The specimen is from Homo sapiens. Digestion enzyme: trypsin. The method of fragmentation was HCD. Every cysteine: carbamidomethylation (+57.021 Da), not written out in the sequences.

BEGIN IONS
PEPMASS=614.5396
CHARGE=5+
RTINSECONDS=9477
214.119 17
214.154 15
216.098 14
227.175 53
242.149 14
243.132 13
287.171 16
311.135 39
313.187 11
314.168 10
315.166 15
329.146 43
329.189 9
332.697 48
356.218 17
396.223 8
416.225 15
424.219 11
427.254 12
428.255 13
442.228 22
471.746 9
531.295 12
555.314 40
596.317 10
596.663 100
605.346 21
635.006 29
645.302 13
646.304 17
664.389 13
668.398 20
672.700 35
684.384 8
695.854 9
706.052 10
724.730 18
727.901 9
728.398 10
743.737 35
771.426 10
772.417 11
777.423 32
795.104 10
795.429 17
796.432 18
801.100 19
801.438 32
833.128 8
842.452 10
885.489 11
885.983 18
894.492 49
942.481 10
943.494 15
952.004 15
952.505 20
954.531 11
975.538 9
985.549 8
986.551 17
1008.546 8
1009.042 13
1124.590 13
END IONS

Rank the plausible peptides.
- LLEAQIATGGVIDPVHSHRVPVDVAYRR | confident, 99%

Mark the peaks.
[(664.39, "y5"), (332.70, "y5++"), (975.54, "y8"), (684.38, "y11++"), (727.90, "y12++"), (796.43, "y13++"), (531.30, "y13+++"), (894.49, "y15++"), (596.66, "y15+++"), (952.00, "y16++"), (635.01, "y16+++"), (1008.55, "y17++"), (672.70, "y17+++"), (724.73, "y19+++"), (743.74, "y20+++"), (777.42, "y21+++"), (801.10, "y22+++"), (227.18, "b2"), (356.22, "b3"), (427.25, "b4"), (555.31, "b5"), (668.40, "b6"), (954.53, "b10"), (885.49, "y15-H2O++"), (885.98, "y15-NH3++"), (943.49, "y16-NH3++"), (842.45, "b17-H2O++"), (214.12, "int. GGV"), (214.15, "int. QI-CO"), (216.10, "int. TGG"), (242.15, "int. QI"), (243.13, "int. LE"), (311.14, "int. EAQ-H2O"), (313.19, "int. AQI"), (314.17, "int. LEA"), (315.17, "int. TGGV"), (329.15, "int. EAQ"), (442.23, "int. LEAQ"), (728.40, "y12++ isotope"), (801.44, "y22+++ isotope"), (952.51, "y16++ isotope"), (1009.04, "y17++ isotope")]

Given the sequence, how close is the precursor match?
Referenced to the computed m/z of 614.5409, the error is -2.1 ppm.

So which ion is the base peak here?
Ion: y15+++. m/z: 596.663. Corresponds to the last 15 residues (PVHSHRVPVDVAYRR), charge 3+.